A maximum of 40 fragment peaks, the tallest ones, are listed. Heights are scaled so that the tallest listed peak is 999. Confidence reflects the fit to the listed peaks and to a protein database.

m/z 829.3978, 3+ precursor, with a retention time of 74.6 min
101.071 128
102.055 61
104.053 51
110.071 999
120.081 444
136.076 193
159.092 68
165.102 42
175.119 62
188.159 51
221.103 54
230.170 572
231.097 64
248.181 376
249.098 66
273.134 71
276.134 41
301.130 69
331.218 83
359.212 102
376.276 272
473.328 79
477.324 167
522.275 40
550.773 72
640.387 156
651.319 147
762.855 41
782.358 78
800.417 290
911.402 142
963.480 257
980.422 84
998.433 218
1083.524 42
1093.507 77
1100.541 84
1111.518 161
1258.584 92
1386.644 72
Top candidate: [+229.1629]-EYEMESLFQHYC[+57.0215]YTK[+229.1629]
Reliability: 0.99
Formula: C107[13C]8H166N22[15N]2O33S2
Theoretical neutral mass: 2485.1700 Da
Precursor mass error: +0.6 ppm
Bond coverage: 14 of 14
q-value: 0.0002
Protein match: Xaa-Pro dipeptidase (PEPD, A0A669E6Z7)
Species: Oreochromis niloticus
Precursor neutral mass: 2485.172 Da
Residues the ladder does not order: none
What each peak is: 376.276 = y(1), 477.324 = y(2), 640.387 = y(3), 800.417 = y(4), 963.480 = y(5), 1100.541 = y(6), 550.773 = y(6)++, 359.212 = b(1), 522.275 = b(2), 651.319 = b(3), 782.358 = b(4), 911.402 = b(5), 998.433 = b(6), 1111.518 = b(7), 1258.584 = b(8), 1386.644 = b(9), 980.422 = b(6)-H2O, 1093.507 = b(7)-H2O, 331.218 = a(1), 1083.524 = a(7), 273.134 = internal-HY-CO, 276.134 = internal-FQ, 301.130 = internal-HY, 101.071 = Q immonium, 102.055 = E immonium, 104.053 = M immonium, 110.071 = H immonium, 120.081 = F immonium, 136.076 = Y immonium, 230.170 = cleaved tag

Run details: The sample originates from Oreochromis niloticus niloticus. Experimental condition: fraction: 10. Cleaved with trypsin. The instrument was Q Exactive, and the fragmentation method was HCD.